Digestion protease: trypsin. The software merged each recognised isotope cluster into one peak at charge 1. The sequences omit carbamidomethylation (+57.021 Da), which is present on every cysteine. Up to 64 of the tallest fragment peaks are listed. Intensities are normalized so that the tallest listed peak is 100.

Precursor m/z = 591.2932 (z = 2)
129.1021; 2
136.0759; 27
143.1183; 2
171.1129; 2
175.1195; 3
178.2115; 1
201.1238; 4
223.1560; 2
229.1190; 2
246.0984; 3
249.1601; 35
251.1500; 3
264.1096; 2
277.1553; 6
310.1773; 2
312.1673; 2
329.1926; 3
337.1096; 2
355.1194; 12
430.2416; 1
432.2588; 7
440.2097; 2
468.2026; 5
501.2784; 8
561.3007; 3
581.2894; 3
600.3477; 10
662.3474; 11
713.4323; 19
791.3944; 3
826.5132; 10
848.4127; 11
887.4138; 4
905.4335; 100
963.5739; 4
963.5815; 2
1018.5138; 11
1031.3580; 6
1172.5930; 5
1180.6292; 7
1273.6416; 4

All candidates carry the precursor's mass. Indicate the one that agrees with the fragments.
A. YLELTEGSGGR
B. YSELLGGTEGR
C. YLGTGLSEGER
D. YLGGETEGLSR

Option D, YLGGETEGLSR. Matched fragment ions of the b and y series: 4 for A, 2 for B, 5 for C and 9 for D.

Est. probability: 99%
Annotation:
y1: 175.1195
y4: 432.2588
y5: 561.3007
y6: 662.3474
y7: 791.3944
y8: 848.4127
y9: 905.4335
y10: 1018.5138
b2: 277.1553
a2: 249.1601
internal LG-CO: 143.1183
internal LG: 171.1129
internal LS: 201.1238
immonium Y: 136.0759